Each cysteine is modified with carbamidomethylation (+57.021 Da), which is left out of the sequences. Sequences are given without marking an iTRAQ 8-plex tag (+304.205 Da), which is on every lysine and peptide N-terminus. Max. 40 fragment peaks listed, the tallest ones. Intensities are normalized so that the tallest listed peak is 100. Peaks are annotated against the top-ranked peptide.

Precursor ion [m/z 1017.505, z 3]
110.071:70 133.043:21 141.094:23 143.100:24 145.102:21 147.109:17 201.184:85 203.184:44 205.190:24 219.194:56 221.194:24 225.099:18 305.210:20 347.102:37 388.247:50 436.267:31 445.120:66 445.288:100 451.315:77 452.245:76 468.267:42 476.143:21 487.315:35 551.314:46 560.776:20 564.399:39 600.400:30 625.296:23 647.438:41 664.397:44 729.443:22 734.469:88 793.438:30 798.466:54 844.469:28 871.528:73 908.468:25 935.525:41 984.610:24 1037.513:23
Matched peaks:
451.315	y_1 +K
564.399	y_2 +L
798.466	y_4 +SM[Oxidation]
935.525	y_5 +H
468.267	y_5^2
452.245	b_1 +M[Oxidation]
551.314	b_2 +V
664.397	b_3 +I
793.438	b_4 +E
908.468	b_5 +D
1037.513	b_6 +E
647.438	y_3-64
734.469	y_4-64
871.528	y_5-64
436.267	y_5-64^2
984.610	y_6-64
487.315	b_2-64
600.400	b_3-64
729.443	b_4-64
844.469	b_5-64
347.102	CGE internal
476.143	CGEE internal
110.071	H immonium
133.043	C(cam) immonium
305.210	intact tag
Leading candidate: M[Oxidation]VIEDETEFCGEELLHSM[Oxidation]LK [almost certain]
Modified residues: oxidation on M1 and oxidation on M18
Chemical formula: C117[13C]14H212N30[15N]2O44S3
Matched intensity: 64%
Bond coverage: 10 of 19
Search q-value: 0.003
Protein: Cap-specific mRNA (nucleoside-2'-O-)-methyltransferase 1 (Cmtr1, Q5U2Z5)
Order taken from the database: T7-L15, S17-M18

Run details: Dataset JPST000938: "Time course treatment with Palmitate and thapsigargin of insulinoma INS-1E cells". Species of origin: Rattus rattus. Experimental condition: material: INS-1E insulinoma cells; strain: INS-1E. The sample was digested using trypsin. Run on LTQ Orbitrap Velos, fragmented with HCD.